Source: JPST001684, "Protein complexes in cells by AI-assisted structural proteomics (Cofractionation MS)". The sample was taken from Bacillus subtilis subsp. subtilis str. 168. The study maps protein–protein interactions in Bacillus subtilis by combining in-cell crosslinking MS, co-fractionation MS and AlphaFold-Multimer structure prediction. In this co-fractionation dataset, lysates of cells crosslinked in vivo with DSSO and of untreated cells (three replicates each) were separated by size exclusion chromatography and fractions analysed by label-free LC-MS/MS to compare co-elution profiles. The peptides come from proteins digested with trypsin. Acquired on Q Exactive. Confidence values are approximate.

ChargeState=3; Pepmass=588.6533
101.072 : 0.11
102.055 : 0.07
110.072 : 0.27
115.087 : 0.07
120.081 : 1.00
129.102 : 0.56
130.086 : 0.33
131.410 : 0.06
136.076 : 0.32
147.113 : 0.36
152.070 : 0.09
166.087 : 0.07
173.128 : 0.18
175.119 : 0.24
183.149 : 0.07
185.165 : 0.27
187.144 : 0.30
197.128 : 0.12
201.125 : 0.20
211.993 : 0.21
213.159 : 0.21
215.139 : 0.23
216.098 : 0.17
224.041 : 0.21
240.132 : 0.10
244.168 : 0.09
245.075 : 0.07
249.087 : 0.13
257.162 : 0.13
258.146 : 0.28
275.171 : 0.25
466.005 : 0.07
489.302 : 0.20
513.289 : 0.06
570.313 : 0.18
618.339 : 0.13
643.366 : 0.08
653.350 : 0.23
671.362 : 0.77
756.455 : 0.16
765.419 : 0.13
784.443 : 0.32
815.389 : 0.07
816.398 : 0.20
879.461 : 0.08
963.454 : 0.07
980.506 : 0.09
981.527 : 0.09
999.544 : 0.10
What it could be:
#1 RWLGGTLTNFETIQK (99%)
Molecular formula: C80H126N22O23 | Calculated monoisotopic mass: 1762.9366 Da | Mass error: +0.8 ppm | Cleavages seen: 10 of 14 | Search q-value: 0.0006 | Protein match: Small ribosomal subunit protein uS2 (rpsB, P21464) | Species: Bacillus subtilis
Annotated peaks: 147.113 = y1 | 275.171 = y2 | 489.302 = y4 | 618.339 = y5 | 765.419 = y6 | 879.461 = y7 | 980.506 = y8 | 513.289 = b4 | 570.313 = b5 | 671.362 = b6 | 784.443 = b7 | 999.544 = b9 | 129.102 = y1-H2O | 130.086 = y1-NH3 | 257.162 = y2-H2O | 258.146 = y2-NH3 | 653.350 = b6-H2O | 981.527 = b9-H2O | 643.366 = a6 | 756.455 = a7 | 187.144 = int(TL-CO) | 197.128 = int(TL-H2O) | 215.139 = int(TL) | 216.098 = int(TN) | 101.072 = immonium Q | 102.055 = immonium E | 120.081 = immonium F